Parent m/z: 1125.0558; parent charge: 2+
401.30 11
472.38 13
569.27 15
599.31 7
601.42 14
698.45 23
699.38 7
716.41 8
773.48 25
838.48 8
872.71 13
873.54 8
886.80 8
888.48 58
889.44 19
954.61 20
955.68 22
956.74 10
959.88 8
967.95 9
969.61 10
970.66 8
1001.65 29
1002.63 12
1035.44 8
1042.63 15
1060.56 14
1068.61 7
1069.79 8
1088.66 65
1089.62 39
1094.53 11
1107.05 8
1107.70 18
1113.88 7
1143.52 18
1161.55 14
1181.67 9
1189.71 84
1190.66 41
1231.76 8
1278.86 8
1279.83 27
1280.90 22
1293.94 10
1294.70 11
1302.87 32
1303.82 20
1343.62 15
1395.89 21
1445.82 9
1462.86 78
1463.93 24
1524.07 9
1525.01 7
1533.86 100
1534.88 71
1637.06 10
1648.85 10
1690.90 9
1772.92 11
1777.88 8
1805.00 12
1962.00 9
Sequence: ESVEN[Deamidated]GVAC[Carbamidomethyl]LTSLDTAEAILR (85%); else none of these (15%)
Theoretical neutral mass: 2248.0893 Da; Precursor error: +3.4 ppm; Explained intensity: 69%; Backbone bonds with an ion: 13 of 20; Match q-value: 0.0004; Protein: Carbamoyl phosphate synthase pyrimidine-specific large chain (pyrAB, P25994); Order not shown by the fragments: E1-E4, N5-V7, T15-A16, L20-R21
What each peak is: 401.30 (y(3)) | 472.38 (y(4)) | 601.42 (y(5)) | 773.48 (y(7)) | 888.48 (y(8)) | 1001.65 (y(9)) | 1088.66 (y(10)) | 1189.71 (y(11)) | 1302.87 (y(12)) | 1462.86 (y(13)) | 1533.86 (y(14)) | 1805.00 (y(17)) | 716.41 (b(7)) | 1060.56 (b(10)) | 1161.55 (b(11)) | 1648.85 (b(16)) | 1777.88 (b(17)) | 1962.00 (b(19)) | 1445.82 (y(13)-NH3) | 599.31 (b(6)-H2O) | 698.45 (b(7)-H2O) | 1143.52 (b(11)-H2O) | 1343.62 (b(13)-H2O) | 889.44 (y(8) M+1) | 1002.63 (y(9) M+1) | 1089.62 (y(10) M+1) | 1190.66 (y(11) M+1) | 1303.82 (y(12) M+1) | 1463.93 (y(13) M+1) | 1534.88 (y(14) M+1)

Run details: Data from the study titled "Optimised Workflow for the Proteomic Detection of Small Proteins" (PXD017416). The sample was prepared from Bacillus subtilis subsp. subtilis str. 168. Sample details: strain: 168 trp+; material: cells; extract: trypsin digest; method: LTQ Orbitrap Elite, CID. Protease for the digest: trypsin. The method of fragmentation was CID. MS2 resolution: low (0.5 m/z tolerance).